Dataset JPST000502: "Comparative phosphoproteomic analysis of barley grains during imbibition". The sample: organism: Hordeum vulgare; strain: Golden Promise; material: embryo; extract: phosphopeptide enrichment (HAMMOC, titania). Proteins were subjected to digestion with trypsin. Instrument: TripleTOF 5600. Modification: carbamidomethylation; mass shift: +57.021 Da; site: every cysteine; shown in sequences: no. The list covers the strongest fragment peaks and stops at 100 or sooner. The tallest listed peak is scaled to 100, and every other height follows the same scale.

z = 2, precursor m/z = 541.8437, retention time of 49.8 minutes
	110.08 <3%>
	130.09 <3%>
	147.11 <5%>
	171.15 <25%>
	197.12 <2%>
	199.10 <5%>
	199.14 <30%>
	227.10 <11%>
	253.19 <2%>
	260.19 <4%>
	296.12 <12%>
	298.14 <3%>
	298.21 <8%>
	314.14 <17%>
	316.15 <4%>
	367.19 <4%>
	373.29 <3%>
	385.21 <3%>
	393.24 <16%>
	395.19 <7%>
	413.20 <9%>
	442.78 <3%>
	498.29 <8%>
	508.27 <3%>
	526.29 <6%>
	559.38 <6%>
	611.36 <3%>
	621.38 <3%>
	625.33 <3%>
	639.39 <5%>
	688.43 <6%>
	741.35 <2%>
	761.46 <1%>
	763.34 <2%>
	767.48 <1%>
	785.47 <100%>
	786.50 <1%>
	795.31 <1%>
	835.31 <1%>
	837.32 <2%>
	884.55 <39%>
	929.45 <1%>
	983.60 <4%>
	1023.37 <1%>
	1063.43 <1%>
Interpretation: VVVPESVLLK
Assignment confidence: 99%
Molecular formula: C51H91N11O14; Calculated monoisotopic mass: 1081.6747 Da; Mass error: -1.7 ppm; Cleavages seen: 6 of 9; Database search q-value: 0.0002; Neutral mass: 1081.673 Da; Order not fixed by the main ion series: S6-L8, L9-K10
Ion assignments: y2 at 260.19, y5 at 559.38, y6 at 688.43, y7 at 785.47, y7 2+ at 393.24, y8 at 884.55, y8 2+ at 442.78, y9 at 983.60, b2 at 199.14, b3 at 298.21, y1-NH3 at 130.09, y7-H2O at 767.48, a2 at 171.15, int. PE at 227.10, int. ESV at 316.15, int. VPES at 413.20, int. PESVL at 526.29